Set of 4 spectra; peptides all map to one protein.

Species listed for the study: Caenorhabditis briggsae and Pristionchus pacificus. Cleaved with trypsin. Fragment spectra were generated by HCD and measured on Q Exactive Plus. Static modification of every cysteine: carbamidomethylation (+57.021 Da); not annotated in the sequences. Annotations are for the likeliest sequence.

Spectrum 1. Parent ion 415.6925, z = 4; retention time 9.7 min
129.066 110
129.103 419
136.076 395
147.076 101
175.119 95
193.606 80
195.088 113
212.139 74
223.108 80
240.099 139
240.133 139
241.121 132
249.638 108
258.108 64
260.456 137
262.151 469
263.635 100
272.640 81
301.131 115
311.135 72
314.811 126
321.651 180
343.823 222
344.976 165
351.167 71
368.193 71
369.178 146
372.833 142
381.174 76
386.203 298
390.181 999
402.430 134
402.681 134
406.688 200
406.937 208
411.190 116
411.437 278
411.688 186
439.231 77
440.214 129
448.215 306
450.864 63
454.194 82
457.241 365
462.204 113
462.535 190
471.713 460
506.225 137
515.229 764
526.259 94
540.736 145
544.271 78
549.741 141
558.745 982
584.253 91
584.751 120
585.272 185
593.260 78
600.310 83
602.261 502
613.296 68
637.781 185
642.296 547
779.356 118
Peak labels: {"y7 2+": 390.181, "y10 2+": 558.745, "y9 2+": 515.229, "y6": 642.296, "y11 2+": 602.261, "y2": 262.151, "y8 2+": 471.713, "imm. Y": 136.076, "b4": 457.241, "y4": 448.215, "b3": 386.203, "p-NH3 4+": 411.437, "y9 3+": 343.823, "p-NH3 4+ iso1": 411.688, "y5": 585.272, "y12 2+": 637.781, "y6 2+": 321.651, "b3-NH3": 369.178, "y10 3+": 372.833, "y10-H2O 2+": 549.741, "int EQ-H2O": 240.099, "b2-H2O": 240.133, "y7 3+": 260.456, "y9-H2O 2+": 506.225, "b2-NH3": 241.121, "b4-NH3": 440.214, "y8 3+": 314.811, "y7": 779.356, "p-H2O 4+": 411.190, "int YH": 301.131, "int HG": 195.088, "b5-H2O 2+": 263.635, "y1": 175.119, "b5-H2O": 526.259, "b5 2+": 272.640, "b3 2+": 193.606, "b5": 544.271, "y11-H2O 2+": 593.260, "b4-H2O": 439.231, "y7-H2O 2+": 381.174, "b3-H2O": 368.193, "b6-H2O": 613.296, "int EQ": 258.108}
Sequences that fit:
* KEQASSSYHGHGESR, probability 99%

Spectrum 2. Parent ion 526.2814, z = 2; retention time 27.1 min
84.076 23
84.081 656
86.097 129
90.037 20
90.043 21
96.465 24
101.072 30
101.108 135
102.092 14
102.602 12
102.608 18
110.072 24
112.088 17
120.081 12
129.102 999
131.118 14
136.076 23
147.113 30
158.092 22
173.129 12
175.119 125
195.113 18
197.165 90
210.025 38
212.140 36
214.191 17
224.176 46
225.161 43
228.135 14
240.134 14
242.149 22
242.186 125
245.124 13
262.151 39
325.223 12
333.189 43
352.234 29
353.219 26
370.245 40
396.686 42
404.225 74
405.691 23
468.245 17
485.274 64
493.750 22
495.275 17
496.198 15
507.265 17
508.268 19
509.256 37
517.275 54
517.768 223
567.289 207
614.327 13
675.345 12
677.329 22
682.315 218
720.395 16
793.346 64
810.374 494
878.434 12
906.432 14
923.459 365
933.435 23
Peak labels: {"imm. K-NH3": 84.081, "y7": 810.374, "y8": 923.459, "p-NH3 2+": 517.768, "y6": 682.315, "y5": 567.289, "a1": 101.108, "imm. L/I": 86.097, "y1": 175.119, "b2": 242.186, "y4": 404.225, "y7-NH3": 793.346, "b4": 485.274, "p-H2O 2+": 517.275, "b2-H2O": 224.176, "b2-NH3": 225.161, "y3": 333.189, "y7-H2O 2+": 396.686, "b3": 370.245, "y2": 262.151, "imm. Q": 101.072, "b3-H2O": 352.234, "b3-NH3": 353.219, "imm. Y": 136.076, "y7 2+": 405.691, "int LQ": 242.149, "y1-NH3": 158.092, "b4-NH3": 468.245, "imm. R-NH3": 112.088, "a2": 214.191, "y8-NH3": 906.432, "y2-NH3": 245.124}
Sequences that fit:
* KLQDYAASR, probability 99%

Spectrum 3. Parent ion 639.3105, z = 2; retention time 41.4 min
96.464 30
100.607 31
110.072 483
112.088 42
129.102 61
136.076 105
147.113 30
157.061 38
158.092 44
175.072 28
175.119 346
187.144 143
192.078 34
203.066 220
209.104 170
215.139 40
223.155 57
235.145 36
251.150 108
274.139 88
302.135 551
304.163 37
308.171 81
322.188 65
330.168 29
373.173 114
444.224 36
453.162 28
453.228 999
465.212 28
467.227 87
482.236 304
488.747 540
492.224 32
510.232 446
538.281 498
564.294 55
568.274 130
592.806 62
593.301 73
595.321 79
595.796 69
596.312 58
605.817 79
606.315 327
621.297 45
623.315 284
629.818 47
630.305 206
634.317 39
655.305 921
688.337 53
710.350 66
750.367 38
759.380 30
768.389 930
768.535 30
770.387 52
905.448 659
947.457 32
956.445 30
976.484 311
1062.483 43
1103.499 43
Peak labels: {"y7 2+": 453.228, "y6": 768.389, "y5": 655.305, "y7": 905.448, "b3": 302.135, "y8 2+": 488.747, "y9 2+": 538.281, "imm. H": 110.072, "b5": 510.232, "y1": 175.119, "y8": 976.484, "a5": 482.236, "b6": 623.315, "b2": 203.066, "p-H2O 2+": 630.305, "int AH": 209.104, "y4": 568.274, "b4": 373.173, "int HL": 251.150, "imm. Y": 136.076, "a3": 274.139, "y3": 467.227, "int VAH": 308.171, "a6": 595.321, "y10 2+": 595.796, "b7": 710.350, "int AHL": 322.188, "int HL-CO": 223.155, "y1-NH3": 158.092, "b10": 1103.499, "imm. R-NH3": 112.088, "y2": 304.163, "y7-H2O 2+": 444.224, "b5-H2O": 492.224, "b9-H2O": 956.445, "a2": 175.072}
Sequences that fit:
* SDVAHLSTYER, probability 99%

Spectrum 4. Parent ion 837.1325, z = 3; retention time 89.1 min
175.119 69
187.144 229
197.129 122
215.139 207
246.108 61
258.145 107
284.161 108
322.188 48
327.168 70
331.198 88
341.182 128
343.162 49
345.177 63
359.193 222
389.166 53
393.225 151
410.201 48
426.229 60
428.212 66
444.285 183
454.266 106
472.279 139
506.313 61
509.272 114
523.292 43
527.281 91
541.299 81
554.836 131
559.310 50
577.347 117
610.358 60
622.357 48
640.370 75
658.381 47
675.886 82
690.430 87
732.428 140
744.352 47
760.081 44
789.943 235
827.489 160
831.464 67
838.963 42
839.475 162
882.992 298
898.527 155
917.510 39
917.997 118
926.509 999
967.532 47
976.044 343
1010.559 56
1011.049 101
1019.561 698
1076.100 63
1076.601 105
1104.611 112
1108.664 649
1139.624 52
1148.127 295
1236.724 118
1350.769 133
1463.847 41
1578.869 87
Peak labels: {"y17 2+": 926.509, "y19 2+": 1019.561, "y10": 1108.664, "y18 2+": 976.044, "y16 2+": 882.992, "y22 2+": 1148.127, "y14 2+": 789.943, "a2": 187.144, "b4": 359.193, "b2": 215.139, "a5": 444.285, "y15 2+": 839.475, "y7": 827.489, "y8": 898.527, "y3": 393.225, "y13 2+": 732.428, "b5": 472.279, "y12": 1350.769, "y10 2+": 554.836, "b4-H2O": 341.182, "b2-H2O": 197.129, "y11": 1236.724, "y17-NH3 2+": 917.997, "y5": 577.347, "y21 2+": 1104.611, "b3-H2O": 284.161, "int SGL": 258.145, "b5-H2O": 454.266, "y20 2+ iso1": 1076.601, "y19-NH3 2+": 1011.049, "a4": 331.198, "y6": 690.430, "y14": 1578.869, "y12 2+": 675.886, "b6-H2O": 541.299, "b7-H2O": 640.370, "y1": 175.119, "p-NH3 3+": 831.464, "y20 2+": 1076.100, "int SGLS": 345.177, "int TSG": 246.108, "y4": 506.313, "y19-H2O 2+": 1010.559, "int SSVD": 389.166, "y22-NH3 2+": 1139.624, "b6": 559.310, "int DLN": 343.162, "y2": 322.188, "b7": 658.381, "y18-NH3 2+": 967.532, "y13": 1463.847, "y17-H2O 2+": 917.510}
Sequences that fit:
* LTSGLSVSSVDLNQPIAHLAIAFR, probability 99%

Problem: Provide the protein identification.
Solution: Peptidase (WBGene00116896, A0A2A6D0E2, Pristionchus pacificus).

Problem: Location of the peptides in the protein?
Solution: LTSGLSVSSVDLNQPIAHLAIAFR (32-55), SDVAHLSTYER (148-158), KLQDYAASR (191-199), KEQASSSYHGHGESR (234-248).

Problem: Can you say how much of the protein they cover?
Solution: 59 out of 421 residues (14%).